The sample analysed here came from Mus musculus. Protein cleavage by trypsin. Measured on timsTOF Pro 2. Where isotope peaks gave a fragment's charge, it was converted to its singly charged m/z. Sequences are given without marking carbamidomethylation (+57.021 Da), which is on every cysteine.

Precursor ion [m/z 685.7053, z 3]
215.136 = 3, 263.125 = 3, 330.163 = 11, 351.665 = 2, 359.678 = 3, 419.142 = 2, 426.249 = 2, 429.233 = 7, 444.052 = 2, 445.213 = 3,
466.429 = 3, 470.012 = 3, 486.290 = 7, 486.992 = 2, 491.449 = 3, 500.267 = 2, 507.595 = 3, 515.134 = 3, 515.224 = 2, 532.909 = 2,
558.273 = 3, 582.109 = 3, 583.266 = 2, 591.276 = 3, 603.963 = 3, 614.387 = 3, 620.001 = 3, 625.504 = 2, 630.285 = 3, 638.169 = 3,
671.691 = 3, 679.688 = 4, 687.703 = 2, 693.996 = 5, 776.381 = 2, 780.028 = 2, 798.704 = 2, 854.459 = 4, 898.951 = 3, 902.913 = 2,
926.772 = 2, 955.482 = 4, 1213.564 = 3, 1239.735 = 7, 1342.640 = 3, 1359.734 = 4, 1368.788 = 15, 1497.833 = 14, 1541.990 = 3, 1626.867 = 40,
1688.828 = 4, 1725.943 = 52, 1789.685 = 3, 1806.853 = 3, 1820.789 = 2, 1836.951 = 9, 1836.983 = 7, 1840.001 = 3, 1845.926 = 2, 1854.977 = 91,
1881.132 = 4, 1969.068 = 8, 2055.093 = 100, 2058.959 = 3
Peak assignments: 486.29 is y(4); 614.39 is y(5) +K; 1239.74 is y(10); 1368.79 is y(11) +E; 1497.83 is y(12) +E; 1626.87 is y(13) +E; 1725.94 is y(14) +V; 1854.98 is y(15) +E; 330.16 is b(3) +SLE; 429.23 is b(4) +V; 558.27 is b(5) +E; 1342.64 is b(11); 854.46 is y(14)-H2O++; 1836.98 is y(15)-H2O; 679.69 is prec-H2O+++; 2055.09 is prec
Candidates, best first:
* SLEVEEEEQRIVKPLEK [confident, 99%]
Modified residues: none; Molecular formula: C89H151N23O32; Matched intensity: 72%; Backbone bonds with an ion: 9 of 16; Protein match: Nestin (Nes, Q6P5H2); Protein's organism: Mus musculus; Observed mass: 2054.094 Da; Order not fixed by the main ion series: S1-L2, E8-I11, P14-K17